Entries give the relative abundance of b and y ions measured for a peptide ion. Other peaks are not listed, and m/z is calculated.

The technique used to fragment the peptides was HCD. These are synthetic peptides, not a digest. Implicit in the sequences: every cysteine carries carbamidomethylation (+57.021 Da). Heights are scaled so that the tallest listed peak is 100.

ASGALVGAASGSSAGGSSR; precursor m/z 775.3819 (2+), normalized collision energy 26
1051.476 | 100 (y13)
1150.545 | 31 (y14)
923.418 | 28 (y11)
852.381 | 27 (y10)
400.219 | 23 (b5)
765.349 | 21 (y9)
499.287 | 20 (b6)
994.455 | 15 (y12)
287.135 | 12 (b4)
627.346 | 8 (b8)
698.383 | 7 (b9)
1263.629 | 6 (y15)
621.295 | 5 (y7)
708.327 | 4 (y8)
575.776 | 4 (y14^2)
216.098 | 4 (b3)
785.415 | 4 (b10)
463.226 | 4 (y5)
534.263 | 3 (y6)
556.309 | 3 (b7)
632.318 | 2 (y15^2)
175.119 | 2 (y1)
262.151 | 2 (y2)
929.469 | 1 (b12)
696.347 | 1 (y17^2)
1201.581 | 1 (b16)
406.204 | 1 (y4)
159.076 | 1 (b2)

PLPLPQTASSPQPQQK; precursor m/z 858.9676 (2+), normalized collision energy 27
753.899 | 100 (y14^2)
648.831 | 98 (y12^2)
1296.654 | 64 (y12)
211.144 | 33 (b2)
421.281 | 25 (b4)
308.197 | 23 (b3)
500.283 | 22 (y4)
810.441 | 14 (y15^2)
725.394 | 12 (y6)
1506.791 | 10 (y14)
899.458 | 10 (y8)
1071.543 | 9 (y10)
812.426 | 6 (y7)
1217.652 | 6 (b12)
970.495 | 6 (y9)
705.373 | 5 (y13^2)
275.171 | 5 (y2)
147.113 | 3 (y1)
1409.738 | 3 (y13)
1199.601 | 3 (y11)
818.477 | 3 (b8)
992.541 | 2 (b10)
600.304 | 2 (y11^2)

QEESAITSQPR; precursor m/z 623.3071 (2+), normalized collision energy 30
588.310 | 100 (y5)
701.394 | 66 (y6)
988.506 | 50 (y9)
859.463 | 42 (y8)
772.431 | 32 (y7)
487.262 | 24 (y4)
272.172 | 23 (y2)
258.108 | 17 (b2)
387.151 | 9 (b3)
1117.548 | 6 (y10)
400.230 | 6 (y3)
545.220 | 3 (b5)
175.119 | 3 (y1)

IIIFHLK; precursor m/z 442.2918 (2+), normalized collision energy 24
657.408 | 100 (y5)
227.175 | 30 (b2)
770.492 | 19 (y6)
544.324 | 16 (y4)
397.256 | 7 (y3)
385.750 | 6 (y6^2)
329.208 | 4 (y5^2)
260.197 | 2 (y2)
624.387 | 2 (b5)
147.113 | 2 (y1)
340.259 | 1 (b3)
737.471 | 1 (b6)
487.328 | 1 (b4)

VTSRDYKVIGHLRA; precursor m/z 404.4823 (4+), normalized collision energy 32
553.320 | 100 (y5)
666.405 | 59 (y6)
559.283 | 26 (b5)
505.951 | 24 (y13^3)
425.725 | 23 (b7^2)
333.706 | 19 (y6^2)
765.473 | 18 (y7)
359.240 | 18 (y3)
248.653 | 17 (y4^2)
496.299 | 17 (y4)
277.164 | 16 (y5^2)
383.240 | 10 (y7^2)
850.442 | 9 (b7)
472.269 | 9 (y12^3)
447.288 | 7 (y8^2)
352.882 | 6 (y9^3)
528.819 | 4 (y9^2)
246.156 | 3 (y2)
201.123 | 3 (b2)
457.258 | 2 (b12^3)

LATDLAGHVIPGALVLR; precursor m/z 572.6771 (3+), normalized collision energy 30
725.467 | 100 (y7)
766.451 | 89 (y15^2)
573.319 | 67 (b12^2)
363.237 | 60 (y7^2)
185.128 | 37 (b2)
801.970 | 33 (y16^2)
878.473 | 24 (b9)
715.928 | 19 (y14^2)
628.414 | 13 (y6)
991.557 | 13 (b10)
658.414 | 13 (y13^2)
439.740 | 13 (b9^2)
838.551 | 12 (y8)
601.872 | 10 (y12^2)
779.405 | 9 (b8)
937.619 | 7 (y9)
390.206 | 7 (b8^2)
175.119 | 5 (y1)
286.176 | 5 (b3)
401.203 | 5 (b4)
537.843 | 5 (y10^2)
387.271 | 5 (y3)
500.355 | 5 (y4)
571.393 | 4 (y5)
288.203 | 4 (y2)
496.282 | 3 (b10^2)
514.287 | 3 (b5)
544.809 | 1 (b11^2)
419.779 | 1 (y8^2)
642.346 | 1 (b7)
250.681 | 1 (y4^2)

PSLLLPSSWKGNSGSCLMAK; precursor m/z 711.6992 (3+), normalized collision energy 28
805.377 | 100 (y15^2)
411.260 | 34 (b4)
861.919 | 32 (y16^2)
298.176 | 27 (b3)
524.344 | 20 (b5)
185.092 | 17 (b2)
1018.519 | 15 (y19^2)
918.461 | 15 (y17^2)
712.880 | 15 (b14^2)
975.003 | 12 (y18^2)
1024.455 | 11 (y10)
147.113 | 6 (y1)
218.150 | 6 (y2)
756.850 | 5 (y14^2)
853.391 | 5 (y8)
349.190 | 4 (y3)
576.779 | 3 (y11^2)
766.359 | 3 (y7)
1152.550 | 3 (y11)
669.818 | 2 (y12^2)
756.396 | 2 (b15^2)
1609.746 | 2 (y15)
836.412 | 2 (b16^2)
583.832 | 1 (b11^2)
622.305 | 1 (y5)

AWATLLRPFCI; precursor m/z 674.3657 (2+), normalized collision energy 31
1090.608 | 100 (y9)
258.124 | 76 (b2)
1019.571 | 62 (y8)
805.439 | 58 (y6)
692.355 | 33 (y5)
918.523 | 30 (y7)
812.478 | 25 (b7)
292.133 | 20 (y2)
536.254 | 18 (y4)
329.161 | 14 (b3)
430.208 | 7 (b4)
1056.599 | 6 (b9)
543.293 | 4 (b5)
132.102 | 3 (y1)
656.377 | 2 (b6)
1216.630 | 1 (b10)
439.201 | 1 (y3)

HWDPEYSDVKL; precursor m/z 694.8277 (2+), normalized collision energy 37
439.172 | 100 (b3)
260.197 | 97 (y2)
324.146 | 86 (b2)
1030.390 | 58 (b8)
950.483 | 35 (y8)
1065.510 | 14 (y9)
561.324 | 14 (y5)
359.265 | 14 (y3)

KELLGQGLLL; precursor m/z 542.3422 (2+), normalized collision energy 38
726.414 | 100 (b7)
839.499 | 67 (b8)
132.102 | 51 (y1)
245.186 | 50 (y2)
484.313 | 26 (b4)
541.334 | 22 (b5)
371.229 | 18 (b3)
258.145 | 12 (b2)
669.393 | 12 (b6)
363.711 | 11 (b7^2)
952.583 | 9 (b9)
335.200 | 8 (b6^2)
271.171 | 3 (b5^2)
543.350 | 1 (y5)

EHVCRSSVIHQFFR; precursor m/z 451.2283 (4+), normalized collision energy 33
175.119 | 100 (y1)
597.314 | 100 (y4)
469.256 | 63 (y3)
322.187 | 44 (y2)
512.602 | 40 (y12^3)
734.373 | 34 (y5)
367.690 | 29 (y5^2)
267.109 | 28 (b2)
479.579 | 28 (y11^3)
478.224 | 16 (b8^2)
558.288 | 10 (y13^3)
428.690 | 10 (b7^2)
1068.526 | 9 (b9)
424.232 | 9 (y6^2)
228.108 | 8 (b5^3)
534.766 | 8 (b9^2)
955.441 | 8 (b8)
366.177 | 8 (b3)

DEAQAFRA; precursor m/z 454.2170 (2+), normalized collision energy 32
663.357 | 100 (y6)
245.077 | 86 (b2)
464.262 | 84 (y4)
592.320 | 73 (y5)
393.224 | 33 (y3)
246.156 | 11 (y2)
316.114 | 11 (b3)
296.664 | 2 (y5^2)
444.173 | 1 (b4)
515.210 | 1 (b5)
332.182 | 1 (y6^2)
792.400 | 1 (y7)

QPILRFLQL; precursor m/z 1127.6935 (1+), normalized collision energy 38
996.599 | 100 (b8)
339.203 | 75 (b3)
676.414 | 36 (y5)
999.635 | 29 (y8)
226.119 | 22 (b2)